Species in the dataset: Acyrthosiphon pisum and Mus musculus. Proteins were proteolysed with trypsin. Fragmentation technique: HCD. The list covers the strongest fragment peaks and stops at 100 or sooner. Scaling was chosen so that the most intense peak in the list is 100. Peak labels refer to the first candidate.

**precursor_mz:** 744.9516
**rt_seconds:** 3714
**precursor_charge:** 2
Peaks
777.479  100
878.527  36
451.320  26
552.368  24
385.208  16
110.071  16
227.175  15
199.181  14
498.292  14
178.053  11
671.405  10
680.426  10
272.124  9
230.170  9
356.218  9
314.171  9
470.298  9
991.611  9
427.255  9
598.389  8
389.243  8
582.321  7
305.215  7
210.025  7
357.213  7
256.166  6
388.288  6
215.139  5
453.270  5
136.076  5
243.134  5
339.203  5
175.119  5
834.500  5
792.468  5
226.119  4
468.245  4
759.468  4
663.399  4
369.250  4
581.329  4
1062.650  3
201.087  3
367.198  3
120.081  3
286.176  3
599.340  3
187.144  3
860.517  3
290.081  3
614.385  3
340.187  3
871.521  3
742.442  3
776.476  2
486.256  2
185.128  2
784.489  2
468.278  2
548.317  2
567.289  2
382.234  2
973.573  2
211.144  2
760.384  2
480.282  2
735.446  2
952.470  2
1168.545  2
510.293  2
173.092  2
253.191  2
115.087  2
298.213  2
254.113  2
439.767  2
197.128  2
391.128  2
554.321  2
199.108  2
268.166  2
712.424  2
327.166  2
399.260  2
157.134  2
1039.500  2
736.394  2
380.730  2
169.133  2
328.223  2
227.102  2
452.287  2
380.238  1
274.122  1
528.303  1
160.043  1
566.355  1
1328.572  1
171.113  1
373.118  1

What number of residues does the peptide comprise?
Peptide length = 11 residues.

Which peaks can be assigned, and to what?
451.32: y1 +K(tmtpro), 552.37: y2 +T, 680.43: y3 +Q, 777.48: y4 +P, 878.53: y5 +T, 439.77: y5(2+), 991.61: y6 +I, 1062.65: y7 +A, 227.18: b2 +LL, 356.22: b3 +E, 427.26: b4 +A, 498.29: b5 +A, 712.42: b7 +IT, 663.40: y3-NH3, 759.47: y4-H2O, 860.52: y5-H2O, 480.28: b5-H2O, 199.18: a2, 328.22: a3, 399.26: a4, 470.30: a5, 157.13: internal-AI-CO, 171.11: internal-TP-CO, 173.09: internal-EA-CO, 185.13: internal-AI, 187.14: internal-IT-CO, 197.13: internal-IT-H2O, 199.11: internal-TP, 201.09: internal-EA, 215.14: internal-IT, 226.12: internal-PQ, 243.13: internal-LE, 254.11: internal-EAA-H2O, 256.17: internal-AAI, 268.17: internal-AIT-H2O, 272.12: internal-EAA, 286.18: internal-AIT, 314.17: internal-LEA, 327.17: internal-TPQ, 357.21: internal-AAIT, 385.21: internal-LEAA, 305.22: cleaved tag

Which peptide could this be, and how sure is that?
LLEAAITPQTK(tmtpro) - 99%

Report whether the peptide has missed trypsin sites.
Zero missed sites.